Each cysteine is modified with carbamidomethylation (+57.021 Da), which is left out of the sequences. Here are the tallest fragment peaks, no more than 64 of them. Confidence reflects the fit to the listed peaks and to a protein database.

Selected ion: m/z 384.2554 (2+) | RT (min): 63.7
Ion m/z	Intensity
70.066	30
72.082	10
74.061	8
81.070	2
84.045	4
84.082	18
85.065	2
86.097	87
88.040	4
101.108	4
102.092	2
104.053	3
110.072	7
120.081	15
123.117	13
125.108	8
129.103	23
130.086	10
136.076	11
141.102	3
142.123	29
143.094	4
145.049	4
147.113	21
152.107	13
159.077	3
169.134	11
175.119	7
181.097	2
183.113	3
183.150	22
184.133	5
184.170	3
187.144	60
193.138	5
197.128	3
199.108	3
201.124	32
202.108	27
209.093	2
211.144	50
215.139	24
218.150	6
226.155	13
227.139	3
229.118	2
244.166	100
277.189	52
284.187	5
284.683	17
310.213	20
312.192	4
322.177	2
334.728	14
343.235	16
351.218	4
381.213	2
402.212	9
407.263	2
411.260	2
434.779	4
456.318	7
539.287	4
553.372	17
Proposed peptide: LTPLVPK (probable)
Mods: none; Calculated mass: 766.4953 Da; Mass error: +1.3 ppm; Matched intensity: 67%; Bonds covered: 5 of 6; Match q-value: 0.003; Order not shown by the fragments: L1-T2
What each peak is:
70.066  immonium P
72.082  immonium V
74.061  immonium T
84.082  immonium K-NH3
86.097  immonium L/I
101.108  immonium K
129.103  y1-H2O
130.086  y1-NH3
147.113  y1
181.097  int TP-H2O
183.150  int PL-CO
187.144  a2
197.128  b2-H2O
199.108  int TP
211.144  int PL
215.139  b2
226.155  y2-H2O
227.139  y2-NH3
244.166  y2
277.189  y5++
310.213  int PLV
312.192  b3
343.235  y3
407.263  b4-H2O
411.260  int TPLV
456.318  y4
553.372  y5

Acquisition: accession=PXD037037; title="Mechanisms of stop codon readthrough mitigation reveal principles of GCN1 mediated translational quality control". Species in the dataset: Caenorhabditis elegans and Homo sapiens. The peptides come from proteins digested with trypsin. MS/MS on Q Exactive HF, fragmentation by HCD.